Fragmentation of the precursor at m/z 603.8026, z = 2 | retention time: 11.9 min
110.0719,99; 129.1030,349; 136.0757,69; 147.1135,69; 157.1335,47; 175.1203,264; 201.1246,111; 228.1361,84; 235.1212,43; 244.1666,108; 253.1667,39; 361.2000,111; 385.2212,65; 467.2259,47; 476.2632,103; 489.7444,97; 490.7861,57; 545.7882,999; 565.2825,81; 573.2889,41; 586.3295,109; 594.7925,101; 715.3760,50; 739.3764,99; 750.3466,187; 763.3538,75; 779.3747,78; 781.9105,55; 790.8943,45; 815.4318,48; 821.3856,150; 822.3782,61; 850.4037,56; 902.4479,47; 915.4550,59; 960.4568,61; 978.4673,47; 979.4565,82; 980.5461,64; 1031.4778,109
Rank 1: DLRAPGEYER as its M+1 isotope
Certainty: 85%
Close rivals: LNEADVTAAM[Oxidation]R, 10%
The evidence is split between these peptides.
Mods: none
Elemental formula: C51H80N16O18
Theoretical neutral mass: 1204.5836 Da
Cleavages seen: 6 of 9
Precursor neutral mass: 1205.591 Da (M+1 peak)
Peak identities under the best match: 136.0757 [imm. Y]; 175.1203 [y1]; 201.1246 [a2]; 385.2212 [b3]; 467.2259 [y3]; 545.7882 [y9++]; 594.7925 [parent-NH3++]; 739.3764 [b7]; 750.3466 [y6]; 821.3856 [y7]; 902.4479 [b8]; 960.4568 [y8-NH3]; 1031.4778 [b9]

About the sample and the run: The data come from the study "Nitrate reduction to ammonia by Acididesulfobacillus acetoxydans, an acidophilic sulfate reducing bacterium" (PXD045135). The origin of the sample is Acididesulfobacillus acetoxydans. The sample: strain: DSM 29876; material: cells; medium: anoxic basal medium with glycerol and yeast extract; time: mid-exponential phase; treatment: nitrate as electron acceptor (20 mM nitrate). The peptides result from digestion with trypsin. Instrument: Orbitrap Exploris 480; fragmentation: HCD.